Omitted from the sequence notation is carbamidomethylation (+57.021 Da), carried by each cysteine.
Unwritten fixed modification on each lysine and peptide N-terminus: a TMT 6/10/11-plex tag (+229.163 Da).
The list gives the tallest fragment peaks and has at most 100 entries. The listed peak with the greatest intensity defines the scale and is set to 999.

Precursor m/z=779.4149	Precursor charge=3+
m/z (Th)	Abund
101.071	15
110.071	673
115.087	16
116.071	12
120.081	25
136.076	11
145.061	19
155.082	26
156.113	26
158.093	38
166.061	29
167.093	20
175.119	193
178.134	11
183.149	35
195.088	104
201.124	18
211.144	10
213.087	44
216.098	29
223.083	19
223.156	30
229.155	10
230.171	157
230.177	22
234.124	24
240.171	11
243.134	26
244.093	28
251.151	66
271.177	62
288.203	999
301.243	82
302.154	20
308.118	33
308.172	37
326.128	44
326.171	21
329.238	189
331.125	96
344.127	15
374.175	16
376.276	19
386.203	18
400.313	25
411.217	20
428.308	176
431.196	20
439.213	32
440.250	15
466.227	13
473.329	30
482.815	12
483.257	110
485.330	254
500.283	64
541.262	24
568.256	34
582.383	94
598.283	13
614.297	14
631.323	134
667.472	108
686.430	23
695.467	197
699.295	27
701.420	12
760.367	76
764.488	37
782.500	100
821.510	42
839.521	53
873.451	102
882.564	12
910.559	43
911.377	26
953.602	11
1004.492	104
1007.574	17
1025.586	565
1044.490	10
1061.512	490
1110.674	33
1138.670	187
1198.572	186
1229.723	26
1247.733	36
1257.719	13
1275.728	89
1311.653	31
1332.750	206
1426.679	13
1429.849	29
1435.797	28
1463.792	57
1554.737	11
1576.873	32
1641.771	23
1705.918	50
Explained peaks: 175.119 y1 | 288.203 y2 | 500.283 y4 | 631.323 y5 | 760.367 y6 | 873.451 y7 | 1004.492 y8 | 1061.512 y9 | 1198.572 y10 | 1311.653 y11 | 1426.679 y12 | 1554.737 y14 | 1641.771 y15 | 329.238 b1 | 428.308 b2 | 485.330 b3 | 582.383 b4 | 695.467 b5 | 782.500 b6 | 839.521 b7 | 910.559 b8 | 1025.586 b9 | 1138.670 b10 | 1275.728 b11 | 1332.750 b12 | 1463.792 b13 | 1576.873 b14 | 1705.918 b15 | 158.093 y1-NH3 | 271.177 y2-NH3 | 386.203 y3-NH3 | 483.257 y4-NH3 | 614.297 y5-NH3 | 1044.490 y9-NH3 | 764.488 b6-H2O | 821.510 b7-H2O | 1007.574 b9-H2O | 1257.719 b11-H2O | 301.243 a1 | 400.313 a2 | 667.472 a5 | 882.564 a8 | 1110.674 a10 | 1247.733 a11 | 1435.797 a13 | 145.061 SG internal | 155.082 GP internal | 167.093 HG-CO internal | 183.149 PI-CO internal | 195.088 HG internal | 201.124 IS internal | 211.144 PI internal | 213.087 PD internal | 216.098 SGA internal | 223.156 LH-CO internal | 243.134 LE internal | 244.093 GAD internal | 251.151 LH internal | 302.154 GML internal | 308.172 LHG internal | 326.128 HGM internal | 326.171 PDL internal | 331.125 SGAD internal | 344.127 MPD internal | 374.175 MLE internal | 431.196 GMLE internal | 439.213 LHGM internal | 541.262 PISGAD internal | 110.071 imm(H) | 230.171 cleaved tag
Sequence: VVGPISGADLHGMLEMPDLR
Confidence in the match: high
Modified residues: only the fixed ones; Elemental formula: C99[13C]4H171N26[15N]O30S2; Bonds covered: 18 of 19; Protein match: Desmoglein-1 (DSG1, Q02413); Protein positions: 868-887; Protein's organism: Homo sapiens; Measured neutral mass: 2335.223 Da; Residues the ladder does not order: P17-D18

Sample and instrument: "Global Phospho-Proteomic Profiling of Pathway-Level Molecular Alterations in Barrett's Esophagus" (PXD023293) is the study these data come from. Biological source: Homo sapiens. Sample details: material: esophageal biopsy; multiplexed: Barrett's esophagus, paired adjacent normal and non-Barrett's control biopsies. The protease here was trypsin. Measurements were performed with Q Exactive HF-X as the instrument. Fragment m/z values are singly charged equivalents where a charge could be assigned, and as recorded otherwise.